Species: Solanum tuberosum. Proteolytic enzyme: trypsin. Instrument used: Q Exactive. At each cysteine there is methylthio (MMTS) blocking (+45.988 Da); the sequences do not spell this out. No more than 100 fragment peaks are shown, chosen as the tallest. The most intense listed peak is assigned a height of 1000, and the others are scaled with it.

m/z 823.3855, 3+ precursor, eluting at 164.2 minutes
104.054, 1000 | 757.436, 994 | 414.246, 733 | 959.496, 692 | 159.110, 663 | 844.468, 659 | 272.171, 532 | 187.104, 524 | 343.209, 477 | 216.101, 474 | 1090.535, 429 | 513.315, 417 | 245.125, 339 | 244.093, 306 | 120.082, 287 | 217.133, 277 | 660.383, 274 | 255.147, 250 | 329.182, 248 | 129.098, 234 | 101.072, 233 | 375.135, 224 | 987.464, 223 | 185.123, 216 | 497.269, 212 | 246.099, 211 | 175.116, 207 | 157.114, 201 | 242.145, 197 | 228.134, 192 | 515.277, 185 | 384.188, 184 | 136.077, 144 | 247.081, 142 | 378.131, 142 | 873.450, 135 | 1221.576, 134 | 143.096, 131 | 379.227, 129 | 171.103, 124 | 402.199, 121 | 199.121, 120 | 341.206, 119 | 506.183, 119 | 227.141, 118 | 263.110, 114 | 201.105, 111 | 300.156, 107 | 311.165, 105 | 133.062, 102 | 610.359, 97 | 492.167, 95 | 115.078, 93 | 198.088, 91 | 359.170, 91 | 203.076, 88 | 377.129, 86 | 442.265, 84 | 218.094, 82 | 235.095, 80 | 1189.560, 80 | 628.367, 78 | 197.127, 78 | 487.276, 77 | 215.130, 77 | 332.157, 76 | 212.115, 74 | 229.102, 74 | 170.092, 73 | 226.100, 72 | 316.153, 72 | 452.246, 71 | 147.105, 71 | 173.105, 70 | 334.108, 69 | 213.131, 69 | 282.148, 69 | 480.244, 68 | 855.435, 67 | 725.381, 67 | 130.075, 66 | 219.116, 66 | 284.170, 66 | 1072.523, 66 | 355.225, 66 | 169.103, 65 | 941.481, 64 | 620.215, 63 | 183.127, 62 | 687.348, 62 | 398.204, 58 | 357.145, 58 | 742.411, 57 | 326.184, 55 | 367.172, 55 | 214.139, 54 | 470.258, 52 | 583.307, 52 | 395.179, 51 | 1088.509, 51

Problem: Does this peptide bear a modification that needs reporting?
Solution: None to report.

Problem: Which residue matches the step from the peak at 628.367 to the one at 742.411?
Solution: The distance between the peaks is 114.044, which fits the residue mass of asparagine (N), 114.043.

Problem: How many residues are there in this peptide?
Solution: Residue count: 22.

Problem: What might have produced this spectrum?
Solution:
1. SVSQLLNMMDQMMDSPFVAAPR, probability 99%

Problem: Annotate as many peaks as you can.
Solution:
* 101.072 = imm Q
* 104.054 = imm M
* 120.082 = imm F
* 159.110 = a2+
* 228.134 = internal-LN
* 244.093 = internal-DQ
* 255.147 = y2-NH3+
* 272.171 = y2+
* 326.184 = y3-NH3+
* 329.182 = internal-SQL
* 334.108 = internal-MDS
* 343.209 = y3+
* 375.135 = internal-MDQ
* 377.129 = internal-NMM
* 384.188 = b4-H2O+
* 402.199 = b4+
* 414.246 = y4+
* 442.265 = internal-SQLL
* 497.269 = b5-H2O+
* 513.315 = y5+
* 515.277 = b5+
* 610.359 = b6-H2O+
* 628.367 = b6+
* 660.383 = y6+
* 725.381 = b7-NH3+
* 742.411 = b7+
* 757.436 = y7+
* 844.468 = y8+
* 855.435 = b8-H2O+
* 873.450 = b8+
* 941.481 = y9-H2O+
* 959.496 = y9+
* 987.464 = b9-NH3+
* 1072.523 = y10-H2O+
* 1090.535 = y10+
* 1221.576 = y11+

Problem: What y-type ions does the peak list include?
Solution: y2, y3, y4, y5, y6, y7, y8, y9, y10 and y11.

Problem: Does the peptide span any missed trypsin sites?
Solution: The peptide contains none.

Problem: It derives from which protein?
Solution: SHSP domain-containing protein (KY290_034691, A0ABQ7U5R2), residues 81 to 102.

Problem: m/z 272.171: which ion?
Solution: The peak at m/z 272.171 belongs to y2+, i.e. the last 2 residues (PR), charge 1+.